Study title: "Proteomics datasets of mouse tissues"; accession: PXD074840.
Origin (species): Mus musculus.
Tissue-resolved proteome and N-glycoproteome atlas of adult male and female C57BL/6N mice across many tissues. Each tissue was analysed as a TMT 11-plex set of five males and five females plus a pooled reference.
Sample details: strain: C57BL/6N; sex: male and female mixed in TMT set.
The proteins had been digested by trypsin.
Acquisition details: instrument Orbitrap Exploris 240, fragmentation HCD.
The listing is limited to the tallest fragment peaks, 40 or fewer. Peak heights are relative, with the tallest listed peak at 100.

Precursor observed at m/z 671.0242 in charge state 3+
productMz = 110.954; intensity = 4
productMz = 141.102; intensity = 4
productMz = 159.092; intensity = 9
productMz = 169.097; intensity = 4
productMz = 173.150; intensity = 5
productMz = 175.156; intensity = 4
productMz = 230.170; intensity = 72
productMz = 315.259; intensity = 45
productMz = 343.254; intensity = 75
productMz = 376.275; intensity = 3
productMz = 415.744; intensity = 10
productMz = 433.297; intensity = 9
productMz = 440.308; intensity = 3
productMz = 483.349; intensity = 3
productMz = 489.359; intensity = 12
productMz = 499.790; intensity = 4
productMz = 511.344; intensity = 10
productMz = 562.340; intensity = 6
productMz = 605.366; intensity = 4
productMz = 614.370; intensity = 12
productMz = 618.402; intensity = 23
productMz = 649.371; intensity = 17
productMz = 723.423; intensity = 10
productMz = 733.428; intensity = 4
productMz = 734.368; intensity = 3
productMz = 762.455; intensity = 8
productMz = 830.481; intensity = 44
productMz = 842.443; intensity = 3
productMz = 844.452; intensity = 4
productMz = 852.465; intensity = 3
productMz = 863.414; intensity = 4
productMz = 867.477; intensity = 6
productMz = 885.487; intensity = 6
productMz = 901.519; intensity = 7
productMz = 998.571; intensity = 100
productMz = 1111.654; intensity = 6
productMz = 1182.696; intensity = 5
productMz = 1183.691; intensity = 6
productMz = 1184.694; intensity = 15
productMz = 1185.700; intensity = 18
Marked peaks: y1 +K(tmt) 376.28, y2 +G 433.30, y3 +E 562.34, y4 +S 649.37, y5 +I 762.46, b4 734.37, b5 +E 863.41, imm W 159.09, intact tag 230.17
Ranked matches:
  TK(tmt)C(cam)DEWSIISEGK(tmt), very likely
Error: +0.5 ppm
Share of listed intensity explained: 22%
Order not fixed by the main ion series: T1-D4, W6-I8